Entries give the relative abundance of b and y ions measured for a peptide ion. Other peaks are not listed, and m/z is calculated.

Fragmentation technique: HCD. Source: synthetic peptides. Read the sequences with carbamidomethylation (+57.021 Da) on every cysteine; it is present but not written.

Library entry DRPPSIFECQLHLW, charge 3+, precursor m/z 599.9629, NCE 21
1) (205.097 142) [y1]
2) (272.135 56) [b2]
3) (318.181 90) [y2]
4) (333.682 50) [b6^2]
5) (348.695 29) [y5^2]
6) (369.188 9) [b3]
7) (407.216 345) [b7^2]
8) (428.710 202) [y6^2]
9) (455.240 303) [y3]
10) (471.738 373) [b8^2]
11) (493.232 189) [y7^2]
12) (551.753 153) [b9^2]
13) (553.273 279) [b5]
14) (566.766 583) [y8^2]
15) (568.324 214) [y4]
16) (615.782 180) [b10^2]
17) (623.308 31) [y9^2]
18) (666.357 999) [b6]
19) (672.324 159) [b11^2]
20) (696.383 152) [y5]
21) (740.854 143) [b12^2]
22) (763.877 38) [y12^2]
23) (797.396 231) [b13^2]
24) (813.425 271) [b7]
25) (856.413 517) [y6]
26) (942.468 131) [b8]
27) (985.456 358) [y7]
28) (1102.499 13) [b9]
29) (1132.524 147) [y8]
30) (1230.557 10) [b10]

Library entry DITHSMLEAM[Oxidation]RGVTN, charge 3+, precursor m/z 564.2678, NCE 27
1) (133.061 999) [y1]
2) (229.118 182) [b2]
3) (234.108 396) [y2]
4) (330.166 27) [b3]
5) (382.690 24) [y7^2]
6) (399.694 34) [b7^2]
7) (464.216 33) [b8^2]
8) (467.225 60) [b4]
9) (546.299 112) [y5]
10) (554.257 97) [b5]
11) (651.302 83) [b11^2]
12) (679.813 195) [b12^2]
13) (685.297 198) [b6]
14) (693.335 116) [y6]
15) (729.347 532) [b13^2]
16) (764.372 141) [y7]
17) (779.871 396) [b14^2]
18) (798.381 121) [b7]
19) (893.415 56) [y8]
20) (927.424 74) [b8]
21) (998.461 30) [b9]

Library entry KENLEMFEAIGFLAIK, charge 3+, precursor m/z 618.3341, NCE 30
1) (147.113 66) [y1]
2) (243.140 9) [b4^2]
3) (258.145 8) [b2]
4) (260.197 75) [y2]
5) (296.197 4) [y5^2]
6) (307.661 12) [b5^2]
7) (331.234 101) [y3]
8) (372.188 6) [b3]
9) (373.181 5) [b6^2]
10) (381.250 81) [y7^2]
11) (444.318 68) [y4]
12) (446.715 32) [b7^2]
13) (485.272 37) [b4]
14) (511.237 69) [b8^2]
15) (546.755 35) [b9^2]
16) (591.386 121) [y5]
17) (614.314 170) [b5]
18) (631.808 5) [b11^2]
19) (648.408 999) [y6]
20) (745.355 437) [b6]
21) (761.492 333) [y7]
22) (832.529 295) [y8]
23) (892.423 225) [b7]
24) (961.572 116) [y9]
25) (1021.466 253) [b8]
26) (1092.503 365) [b9]
27) (1108.640 32) [y10]
28) (1262.609 20) [b11]

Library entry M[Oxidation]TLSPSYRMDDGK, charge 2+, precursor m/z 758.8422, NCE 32
1) (147.113 95) [y1]
2) (204.134 384) [y2]
3) (249.090 680) [b2]
4) (319.161 279) [y3]
5) (362.174 120) [b3]
6) (449.206 81) [b4]
7) (534.743 111) [y9^2]
8) (634.801 91) [y11^2]
9) (1068.478 999) [y9]
10) (1155.510 582) [y10]
11) (1268.594 136) [y11]

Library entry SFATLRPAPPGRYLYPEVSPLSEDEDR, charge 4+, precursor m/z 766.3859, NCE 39
1) (175.119 587) [y1]
2) (235.108 226) [b2]
3) (290.146 271) [y2]
4) (306.145 101) [b3]
5) (407.193 66) [b4]
6) (419.188 387) [y3]
7) (480.717 116) [y8^2]
8) (520.277 18) [b5]
9) (524.233 23) [y9^2]
10) (534.215 270) [y4]
11) (626.352 133) [b12^2]
12) (663.258 171) [y5]
13) (676.378 181) [b6]
14) (707.883 61) [b13^2]
15) (750.290 999) [y6]
16) (764.425 140) [b14^2]
17) (773.430 11) [b7]
18) (844.468 168) [b8]
19) (845.957 346) [b15^2]
20) (863.374 423) [y7]
21) (894.483 59) [b16^2]
22) (919.800 17) [y24^3]
23) (943.479 68) [y25^3]
24) (959.005 804) [b17^2]
25) (960.427 599) [y8]
26) (1008.539 60) [b18^2]
27) (1038.573 275) [b10]
28) (1047.459 177) [y9]
29) (1052.055 58) [b19^2]
30) (1061.508 13) [y18^2]
31) (1095.595 14) [b11]
32) (1110.034 17) [y19^2]
33) (1146.527 56) [y10]
34) (1194.079 30) [y21^2]
35) (1372.623 28) [y12]

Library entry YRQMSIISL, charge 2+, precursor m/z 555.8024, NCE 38
1) (132.102 659) [y1]
2) (219.134 886) [y2]
3) (320.172 80) [b2]
4) (448.230 86) [b3]
5) (579.271 86) [b4]
6) (666.303 694) [b5]
7) (779.387 999) [b6]
8) (892.471 288) [b7]
9) (979.503 48) [b8]

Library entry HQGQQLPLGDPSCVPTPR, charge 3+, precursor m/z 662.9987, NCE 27
1) (175.119 10) [y1]
2) (226.106 10) [b4^2]
3) (235.640 63) [y4^2]
4) (266.125 39) [b2]
5) (272.172 52) [y2]
6) (290.135 105) [b5^2]
7) (346.677 190) [b6^2]
8) (365.189 10) [y6^2]
9) (373.219 12) [y3]
10) (395.204 135) [b7^2]
11) (451.205 61) [b4]
12) (451.746 17) [b8^2]
13) (457.232 710) [y8^2]
14) (470.272 498) [y4]
15) (480.257 29) [b9^2]
16) (514.745 48) [y9^2]
17) (543.256 12) [y10^2]
18) (569.341 104) [y5]
19) (579.263 467) [b5]
20) (586.296 15) [b11^2]
21) (648.324 474) [y12^2]
22) (692.347 999) [b6]
23) (704.866 19) [y13^2]
24) (709.828 12) [b13^2]
25) (729.371 134) [y6]
26) (816.403 163) [y7]
27) (902.484 130) [b8]
28) (913.456 895) [y8]
29) (959.506 64) [b9]
30) (1028.483 118) [y9]
31) (1074.533 447) [b10]
32) (1085.504 300) [y10]
33) (1198.589 67) [y11]
34) (1295.641 270) [y12]

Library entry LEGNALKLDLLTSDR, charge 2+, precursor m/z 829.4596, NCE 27
1) (175.119 259) [y1]
2) (243.134 105) [b2]
3) (290.146 18) [y2]
4) (300.155 31) [b3]
5) (377.178 72) [y3]
6) (414.198 67) [b4]
7) (478.226 177) [y4]
8) (485.235 237) [b5]
9) (530.803 57) [y9^2]
10) (587.346 41) [y10^2]
11) (591.310 135) [y5]
12) (598.320 152) [b6]
13) (622.864 57) [y11^2]
14) (679.886 94) [y12^2]
15) (704.394 358) [y6]
16) (708.396 999) [y13^2]
17) (726.414 111) [b7]
18) (772.918 266) [y14^2]
19) (819.421 462) [y7]
20) (839.499 196) [b8]
21) (932.505 752) [y8]
22) (954.525 206) [b9]
23) (1060.600 646) [y9]
24) (1067.609 61) [b10]
25) (1173.684 350) [y10]
26) (1180.694 79) [b11]
27) (1244.721 94) [y11]
28) (1281.741 14) [b12]
29) (1415.785 59) [y13]
30) (1483.800 101) [b14]

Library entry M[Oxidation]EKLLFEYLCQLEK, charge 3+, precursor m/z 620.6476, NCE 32
1) (147.113 140) [y1]
2) (259.153 12) [y4^2]
3) (276.155 108) [y2]
4) (277.085 63) [b2]
5) (316.178 7) [b5^2]
6) (339.168 66) [y5^2]
7) (389.239 175) [y3]
8) (389.712 30) [b6^2]
9) (395.710 95) [y6^2]
10) (405.180 61) [b3]
11) (454.233 82) [b7^2]
12) (477.242 54) [y7^2]
13) (517.298 152) [y4]
14) (518.264 148) [b4]
15) (535.765 41) [b8^2]
16) (592.307 13) [b9^2]
17) (631.348 315) [b5]
18) (677.329 999) [y5]
19) (728.381 12) [y11^2]
20) (778.417 173) [b6]
21) (790.413 561) [y6]
22) (792.429 77) [y12^2]
23) (856.950 4) [y13^2]
24) (907.459 274) [b7]
25) (953.476 370) [y7]
26) (1070.523 95) [b8]
27) (1082.519 113) [y8]
28) (1183.607 20) [b9]
29) (1229.587 16) [y9]
30) (1342.671 4) [y10]
31) (1343.637 5) [b10]

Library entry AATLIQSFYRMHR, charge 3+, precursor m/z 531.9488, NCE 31
1) (143.081 105) [b2]
2) (175.119 88) [y1]
3) (244.129 101) [b3]
4) (357.213 28) [b4]
5) (381.695 6) [y5^2]
6) (443.218 7) [y3]
7) (455.229 21) [y6^2]
8) (470.297 3) [b5]
9) (498.745 117) [y7^2]
10) (562.775 481) [y8^2]
11) (619.317 999) [y9^2]
12) (675.859 505) [y10^2]
13) (726.382 698) [y11^2]
14) (761.901 88) [y12^2]

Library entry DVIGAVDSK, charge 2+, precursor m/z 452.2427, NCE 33
1) (147.113 62) [y1]
2) (215.103 444) [b2]
3) (234.145 431) [y2]
4) (328.187 17) [b3]
5) (345.195 28) [y7^2]
6) (349.172 307) [y3]
7) (448.240 141) [y4]
8) (456.245 73) [b5]
9) (519.277 141) [y5]
10) (576.299 999) [y6]
11) (689.383 672) [y7]

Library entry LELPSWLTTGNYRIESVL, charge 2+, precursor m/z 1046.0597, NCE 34
1) (132.102 27) [y1]
2) (231.170 34) [y2]
3) (243.134 999) [b2]
4) (356.218 106) [b3]
5) (453.271 17) [b4]
6) (540.303 21) [b5]
7) (716.430 74) [y6]
8) (726.382 56) [b6]
9) (766.399 14) [b13^2]
10) (776.412 10) [y13^2]
11) (839.466 13) [b7]
12) (868.454 20) [y15^2]
13) (879.493 99) [y7]
14) (993.536 68) [y8]
15) (1050.558 260) [y9]
16) (1151.605 310) [y10]
17) (1252.653 679) [y11]
18) (1365.737 401) [y12]
19) (1375.689 12) [b12]
20) (1531.790 16) [b13]
21) (1551.817 131) [y13]
22) (1638.849 127) [y14]
23) (1735.901 216) [y15]
24) (1848.985 19) [y16]